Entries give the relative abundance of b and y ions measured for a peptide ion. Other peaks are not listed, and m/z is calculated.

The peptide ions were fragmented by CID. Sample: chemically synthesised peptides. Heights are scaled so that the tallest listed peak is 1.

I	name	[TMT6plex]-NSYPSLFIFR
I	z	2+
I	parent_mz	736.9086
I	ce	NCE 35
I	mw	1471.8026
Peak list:
322.187 | 0.040 <y2>
344.213 | 0.200 <b1>
431.245 | 0.260 <b2>
435.271 | 0.040 <y3>
565.306 | 0.060 <y9++>
582.340 | 0.070 <y4>
594.308 | 0.450 <b3>
691.361 | 0.020 <b4>
695.424 | 0.040 <y5>
778.393 | 0.120 <b5>
782.456 | 0.050 <y6>
879.509 | 1.000 <y7>
891.477 | 0.380 <b6>
1038.546 | 0.480 <b7>
1042.572 | 0.340 <y8>
1129.604 | 0.440 <y9>
1151.630 | 0.320 <b8>
1298.698 | 0.230 <b9>

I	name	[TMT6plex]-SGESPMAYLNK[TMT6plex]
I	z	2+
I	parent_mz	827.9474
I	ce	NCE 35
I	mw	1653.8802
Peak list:
317.202 | 0.110 <b1>
374.224 | 0.110 <b2>
376.276 | 0.250 <y1>
490.319 | 0.370 <y2>
503.266 | 0.820 <b3>
590.298 | 0.560 <b4>
603.403 | 0.440 <y3>
669.850 | 0.020 <y10++>
687.351 | 0.040 <b5>
766.466 | 0.520 <y4>
818.392 | 0.330 <b6>
837.503 | 0.220 <y5>
889.429 | 0.440 <b7>
968.544 | 0.090 <y6>
1052.492 | 0.460 <b8>
1065.596 | 1.000 <y7>
1152.628 | 0.740 <y8>
1165.576 | 0.290 <b9>
1279.619 | 0.210 <b10>
1281.671 | 0.140 <y9>
1338.693 | 0.160 <y10>

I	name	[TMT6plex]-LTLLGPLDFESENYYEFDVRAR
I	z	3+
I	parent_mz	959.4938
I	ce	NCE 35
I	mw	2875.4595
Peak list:
308.680 | 0.022 <y5++>
343.254 | 0.180 <b1>
382.214 | 0.101 <y6++>
402.257 | 0.022 <y3>
444.302 | 0.225 <b2>
446.735 | 0.045 <y7++>
501.326 | 0.573 <y4>
528.267 | 0.056 <y8++>
557.386 | 0.449 <b3>
609.799 | 0.090 <y9++>
616.353 | 0.067 <y5>
666.820 | 0.506 <y10++>
670.470 | 0.719 <b4>
727.492 | 0.461 <b5>
731.341 | 0.056 <y11++>
763.421 | 0.090 <y6>
774.857 | 0.315 <y12++>
824.544 | 0.079 <b6>
892.464 | 0.090 <y7>
912.913 | 1.000 <y14++>
937.628 | 0.820 <b7>
970.427 | 0.090 <y15++>
1026.969 | 0.079 <y16++>
1052.655 | 0.876 <b8>
1055.527 | 0.124 <y8>
1075.495 | 0.292 <y17++>
1104.006 | 0.820 <y18++>
1160.548 | 0.472 <y19++>
1199.724 | 0.135 <b9>
1217.090 | 0.270 <y20++>
1218.590 | 0.180 <y9>
1267.614 | 0.708 <y21++>
1316.163 | 0.202 <b20++>
1328.766 | 0.270 <b10>
1332.633 | 0.079 <y10>
1351.681 | 0.382 <b21++>
1415.798 | 0.056 <b11>
1461.676 | 0.022 <y11>
1544.841 | 0.180 <b12>
1548.708 | 0.045 <y12>
1658.884 | 0.056 <b13>
1677.750 | 0.022 <y13>
1821.947 | 0.056 <b14>
1824.819 | 0.045 <y14>
1985.010 | 0.022 <b15>

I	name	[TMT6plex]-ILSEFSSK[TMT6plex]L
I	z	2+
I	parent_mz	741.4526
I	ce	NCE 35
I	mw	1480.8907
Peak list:
343.254 | 1.000 <b1>
456.338 | 0.390 <b2>
470.271 | 0.020 <y6++>
489.360 | 0.180 <y2>
513.787 | 0.080 <y7++>
543.370 | 0.210 <b3>
570.329 | 0.060 <y8++>
576.392 | 0.230 <y3>
663.424 | 0.490 <y4>
672.413 | 0.430 <b4>
675.905 | 1.000 <b8++>
810.492 | 0.530 <y5>
819.481 | 0.190 <b5>
906.513 | 0.130 <b6>
939.535 | 0.270 <y6>
993.545 | 0.080 <b7>
1026.567 | 0.780 <y7>
1139.651 | 0.960 <y8>

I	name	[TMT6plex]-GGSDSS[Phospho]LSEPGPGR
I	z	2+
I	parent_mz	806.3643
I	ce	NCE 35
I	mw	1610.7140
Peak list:
287.192 | 0.010 <b1>
329.193 | 0.030 <y3>
344.213 | 0.020 <b2>
386.215 | 0.010 <y4>
406.717 | 0.010 <y8++>
431.245 | 0.040 <b3>
483.267 | 1.000 <y5>
490.216 | 0.030 <y9++>
546.272 | 0.430 <b4>
591.245 | 0.030 <y11++>
612.310 | 0.110 <y6>
633.304 | 0.060 <b5>
634.761 | 0.070 <y12++>
663.272 | 0.060 <y13++>
699.342 | 0.180 <y7>
812.426 | 0.100 <y8>
913.387 | 0.040 <b7>
979.424 | 0.050 <y9>
1000.419 | 0.030 <b8>
1066.456 | 0.130 <y10>
1129.461 | 0.290 <b9>
1181.483 | 0.010 <y11>
1283.535 | 0.020 <b11>
1325.537 | 0.020 <y13>
1437.610 | 0.060 <b13>

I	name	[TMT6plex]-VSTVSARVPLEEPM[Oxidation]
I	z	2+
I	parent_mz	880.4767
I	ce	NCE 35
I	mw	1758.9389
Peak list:
263.106 | 0.050 <y2>
329.239 | 0.060 <b1>
416.271 | 0.040 <b2>
465.782 | 0.040 <b7++>
515.316 | 0.020 <b8++>
517.318 | 0.060 <b3>
563.843 | 0.010 <b9++>
572.787 | 0.020 <y10++>
616.387 | 0.080 <b4>
620.385 | 0.040 <b10++>
672.845 | 0.030 <y12++>
684.906 | 0.490 <b11++>
703.419 | 0.040 <b5>
731.328 | 0.120 <y6>
749.427 | 1.000 <b12++>
774.456 | 0.030 <b6>
797.954 | 0.190 <b13++>
830.396 | 0.040 <y7>
930.557 | 0.090 <b7>
986.498 | 0.030 <y8>
1029.625 | 0.210 <b8>
1057.535 | 0.030 <y9>
1126.678 | 0.020 <b9>
1144.567 | 0.090 <y10>
1239.762 | 0.060 <b10>
1243.635 | 0.030 <y11>
1344.683 | 0.030 <y12>
1368.805 | 0.140 <b11>
1431.715 | 0.110 <y13>
1497.847 | 0.260 <b12>

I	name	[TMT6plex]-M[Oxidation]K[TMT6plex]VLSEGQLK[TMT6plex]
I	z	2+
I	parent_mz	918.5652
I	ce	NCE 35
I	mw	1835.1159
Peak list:
376.276 | 0.530 <y1>
377.206 | 0.040 <b1>
489.360 | 0.220 <y2>
581.849 | 0.010 <b6++>
617.418 | 0.020 <y3>
674.440 | 1.000 <y4>
730.466 | 0.300 <y9++>
730.931 | 0.020 <b9++>
734.464 | 0.140 <b2>
803.482 | 0.140 <y5>
833.532 | 0.150 <b3>
890.514 | 0.540 <y6>
946.616 | 0.200 <b4>
1003.599 | 0.370 <y7>
1033.648 | 0.060 <b5>
1102.667 | 0.190 <y8>
1162.691 | 0.450 <b6>
1219.712 | 0.020 <b7>
1347.771 | 0.160 <b8>
1459.925 | 0.120 <y9>
1460.855 | 0.420 <b9>

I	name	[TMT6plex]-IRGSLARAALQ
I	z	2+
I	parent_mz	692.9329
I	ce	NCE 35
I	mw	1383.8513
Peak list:
260.160 | 0.020 <y2>
315.190 | 0.030 <y6++>
343.254 | 0.050 <b1>
378.750 | 0.010 <b5++>
414.269 | 0.020 <b6++>
443.759 | 0.020 <y9++>
492.319 | 0.120 <b7++>
499.355 | 0.100 <b2>
521.809 | 0.030 <y10++>
527.838 | 0.050 <b8++>
556.377 | 0.070 <b3>
558.336 | 0.030 <y5>
563.356 | 0.280 <b9++>
619.898 | 1.000 <b10++>
629.373 | 0.280 <y6>
643.409 | 0.050 <b4>
742.457 | 0.020 <y7>
756.493 | 0.020 <b5>
827.530 | 0.030 <b6>
829.489 | 0.030 <y8>
886.510 | 0.130 <y9>
1042.612 | 0.020 <y10>
1054.668 | 0.020 <b8>
1125.705 | 0.030 <b9>
1238.789 | 0.060 <b10>

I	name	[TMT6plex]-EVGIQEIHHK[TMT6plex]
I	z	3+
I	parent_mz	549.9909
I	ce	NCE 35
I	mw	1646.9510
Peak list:
188.642 | 0.010 <y1++>
257.171 | 0.210 <y2++>
325.700 | 0.330 <y3++>
359.213 | 0.070 <b1>
376.276 | 0.560 <y1>
382.242 | 0.170 <y4++>
446.764 | 0.060 <y5++>
458.281 | 0.070 <b2>
510.793 | 0.040 <y6++>
513.335 | 1.000 <y2>
515.303 | 0.140 <b3>
568.319 | 0.370 <b8++>
595.846 | 0.060 <y8++>
628.387 | 0.230 <b4>
636.849 | 0.230 <b9++>
645.380 | 0.180 <y9++>
650.394 | 0.310 <y3>
756.445 | 0.120 <b5>
763.478 | 0.020 <y4>
885.488 | 0.480 <b6>
892.520 | 0.020 <y5>
998.572 | 0.390 <b7>
1135.631 | 0.070 <b8>

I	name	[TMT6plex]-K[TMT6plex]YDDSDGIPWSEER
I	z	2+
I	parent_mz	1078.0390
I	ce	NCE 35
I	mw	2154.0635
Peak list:
520.236 | 0.010 <y4>
544.754 | 0.030 <y9++>
587.428 | 0.080 <b1>
588.270 | 0.020 <y10++>
620.317 | 0.010 <b7++>
676.859 | 0.010 <b8++>
706.315 | 0.010 <y5>
750.491 | 0.030 <b2>
803.368 | 0.250 <y6>
818.425 | 0.010 <b10++>
865.518 | 0.360 <b3>
916.452 | 0.030 <y7>
926.462 | 0.020 <b12++>
973.474 | 1.000 <y8>
980.545 | 0.580 <b4>
990.983 | 0.060 <b13++>
1088.501 | 0.010 <y9>
1175.533 | 0.430 <y10>
1182.604 | 0.730 <b6>
1239.626 | 0.060 <b7>
1290.560 | 0.240 <y11>
1352.710 | 0.200 <b8>
1405.587 | 0.030 <y12>
1568.650 | 0.050 <y13>
1635.842 | 0.020 <b10>
1851.917 | 0.020 <b12>
1980.959 | 0.040 <b13>

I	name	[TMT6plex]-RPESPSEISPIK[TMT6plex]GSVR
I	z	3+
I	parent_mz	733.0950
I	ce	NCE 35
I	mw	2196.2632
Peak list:
274.187 | 0.010 <y2>
306.687 | 0.030 <b3++>
386.271 | 0.190 <b1>
388.253 | 0.030 <y5++>
398.729 | 0.010 <b5++>
418.241 | 0.070 <y4>
442.245 | 0.020 <b6++>
444.795 | 0.020 <y6++>
483.324 | 0.020 <b2>
493.321 | 0.200 <y7++>
506.767 | 0.280 <b7++>
536.837 | 0.120 <y8++>
563.309 | 0.100 <b8++>
593.379 | 0.370 <y9++>
606.825 | 0.250 <b9++>
612.367 | 0.160 <b3>
655.351 | 0.040 <b10++>
657.901 | 0.070 <y10++>
699.399 | 0.070 <b4>
701.417 | 0.230 <y11++>
711.893 | 0.410 <b11++>
749.943 | 0.120 <y12++>
775.499 | 0.110 <y5>
793.459 | 0.270 <y13++>
796.451 | 0.010 <b5>
857.980 | 0.020 <y14++>
883.484 | 0.020 <b6>
888.583 | 0.060 <y6>
890.522 | 0.120 <b12++>
906.507 | 1.000 <y15++>
919.033 | 0.060 <b13++>
962.549 | 0.090 <b14++>
985.636 | 0.240 <y7>
1012.083 | 0.250 <b15++>
1012.526 | 0.550 <b7>
1072.668 | 0.130 <y8>
1125.610 | 0.050 <b8>
1185.752 | 0.050 <y9>
1212.642 | 0.040 <b9>
1309.695 | 0.030 <b10>
1314.794 | 0.010 <y10>
1422.779 | 0.020 <b11>
1498.879 | 0.010 <y12>